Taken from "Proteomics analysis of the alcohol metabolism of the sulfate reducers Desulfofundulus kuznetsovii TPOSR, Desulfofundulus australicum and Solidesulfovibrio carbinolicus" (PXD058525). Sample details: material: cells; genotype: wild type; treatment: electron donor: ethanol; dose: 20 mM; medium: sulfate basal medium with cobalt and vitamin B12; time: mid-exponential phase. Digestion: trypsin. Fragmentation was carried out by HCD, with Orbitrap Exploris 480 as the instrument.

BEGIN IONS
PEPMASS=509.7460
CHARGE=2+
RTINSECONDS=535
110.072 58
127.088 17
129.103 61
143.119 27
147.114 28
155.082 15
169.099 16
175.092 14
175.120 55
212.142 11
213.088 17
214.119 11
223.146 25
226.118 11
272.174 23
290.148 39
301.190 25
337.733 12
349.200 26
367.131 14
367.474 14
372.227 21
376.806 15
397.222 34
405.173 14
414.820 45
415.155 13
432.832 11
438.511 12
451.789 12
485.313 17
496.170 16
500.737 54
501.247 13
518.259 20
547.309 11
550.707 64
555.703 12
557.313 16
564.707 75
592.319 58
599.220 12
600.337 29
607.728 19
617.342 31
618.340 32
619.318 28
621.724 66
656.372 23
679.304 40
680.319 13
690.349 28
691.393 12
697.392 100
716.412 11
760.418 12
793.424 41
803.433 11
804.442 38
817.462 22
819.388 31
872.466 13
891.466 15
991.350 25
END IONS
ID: QAEATLDDR (90%)
Elemental formula: C40H67N13O18
Theoretical neutral mass: 1017.4727 Da
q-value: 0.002
Neutral mass: 1017.477 Da
Annotation:
y1: 175.120
y2: 290.148
y3: 405.173
y4: 518.259
y6: 690.349
y7: 819.388
parent-H2O++: 500.737